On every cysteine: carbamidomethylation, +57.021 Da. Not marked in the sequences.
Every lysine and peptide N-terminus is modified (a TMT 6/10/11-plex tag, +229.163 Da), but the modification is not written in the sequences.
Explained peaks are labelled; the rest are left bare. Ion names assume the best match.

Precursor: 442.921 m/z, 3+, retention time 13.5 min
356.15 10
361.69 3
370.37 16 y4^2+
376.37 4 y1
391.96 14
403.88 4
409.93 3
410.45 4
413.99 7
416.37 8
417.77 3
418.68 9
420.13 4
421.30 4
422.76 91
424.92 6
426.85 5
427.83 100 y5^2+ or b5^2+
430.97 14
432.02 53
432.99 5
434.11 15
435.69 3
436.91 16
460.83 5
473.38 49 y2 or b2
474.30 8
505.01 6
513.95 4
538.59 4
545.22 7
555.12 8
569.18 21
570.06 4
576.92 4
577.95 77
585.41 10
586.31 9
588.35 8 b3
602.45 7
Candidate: RSDEHPK
Confidence: favoured, 80%

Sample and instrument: Species of origin: Mus musculus. Experimental condition: strain: embryonic stem cells; material: cells; extract: CAPTURE2.0 biotin pull-down (biotinylated dCas9 with MIR-targeting sgRNAs). The proteins had been digested by trypsin. The measurements used Orbitrap Eclipse as the mass spectrometer and CID for fragmentation. Fragment masses are of low resolution, good to about 0.5 m/z.